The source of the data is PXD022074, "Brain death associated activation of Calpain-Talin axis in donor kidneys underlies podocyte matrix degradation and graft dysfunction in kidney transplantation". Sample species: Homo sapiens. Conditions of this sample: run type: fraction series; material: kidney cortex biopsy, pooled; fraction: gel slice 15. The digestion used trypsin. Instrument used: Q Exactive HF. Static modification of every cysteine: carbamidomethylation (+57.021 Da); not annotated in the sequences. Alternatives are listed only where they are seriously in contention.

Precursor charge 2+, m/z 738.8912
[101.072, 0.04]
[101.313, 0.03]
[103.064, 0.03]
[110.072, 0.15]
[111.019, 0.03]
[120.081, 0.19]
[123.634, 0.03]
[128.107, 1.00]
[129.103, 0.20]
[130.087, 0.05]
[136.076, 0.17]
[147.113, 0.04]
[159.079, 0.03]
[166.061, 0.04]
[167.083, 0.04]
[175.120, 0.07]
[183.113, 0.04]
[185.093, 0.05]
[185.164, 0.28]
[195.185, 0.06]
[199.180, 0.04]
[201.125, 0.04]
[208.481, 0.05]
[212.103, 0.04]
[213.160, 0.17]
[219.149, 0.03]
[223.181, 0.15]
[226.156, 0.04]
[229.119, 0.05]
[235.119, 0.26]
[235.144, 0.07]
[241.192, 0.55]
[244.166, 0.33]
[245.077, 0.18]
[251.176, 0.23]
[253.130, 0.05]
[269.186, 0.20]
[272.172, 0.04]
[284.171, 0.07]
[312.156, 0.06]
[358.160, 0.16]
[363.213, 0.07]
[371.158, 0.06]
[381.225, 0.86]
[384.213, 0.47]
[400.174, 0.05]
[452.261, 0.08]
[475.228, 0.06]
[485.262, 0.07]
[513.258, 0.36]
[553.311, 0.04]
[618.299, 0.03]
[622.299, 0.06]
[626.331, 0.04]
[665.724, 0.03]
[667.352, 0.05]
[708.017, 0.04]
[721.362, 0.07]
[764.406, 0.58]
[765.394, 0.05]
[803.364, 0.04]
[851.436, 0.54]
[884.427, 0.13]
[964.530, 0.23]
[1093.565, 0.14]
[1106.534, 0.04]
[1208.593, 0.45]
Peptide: (ac)-LLDELSPNTAPHK
Probability: 90%
Mods: acetylation on the N-terminus
Molecular formula: C65H105N17O22
Calculated mass: 1475.7620 Da
Error: +4.0 ppm
Bonds covered: 11 of 12
Protein: Ferrochelatase, mitochondrial (FECH, P22830)
Location: 146-158
Taxon: Homo sapiens
Precursor neutral mass: 1475.768 Da
Order taken from the database: L1-L2
Peaks accounted for: 110.072 -> imm H, 128.107 -> a1, 129.103 -> y1-H2O, 130.087 -> y1-NH3, 147.113 -> y1, 167.083 -> internal SP-H2O, 183.113 -> internal LS-H2O, 185.093 -> internal SP, 201.125 -> internal LS, 212.103 -> internal PN, 229.119 -> internal LD, 235.119 -> internal PH, 241.192 -> a2, 245.077 -> internal DE, 251.176 -> b2-H2O, 269.186 -> b2, 284.171 -> y2, 358.160 -> internal LDE, 363.213 -> y3-H2O, 381.225 -> y3, 384.213 -> b3, 452.261 -> y4, 485.262 -> a4, 513.258 -> b4, 553.311 -> y5, 618.299 -> internal PNTAPH, 667.352 -> y6, 764.406 -> y7, 851.436 -> y8, 964.530 -> y9, 1093.565 -> y10, 1208.593 -> y11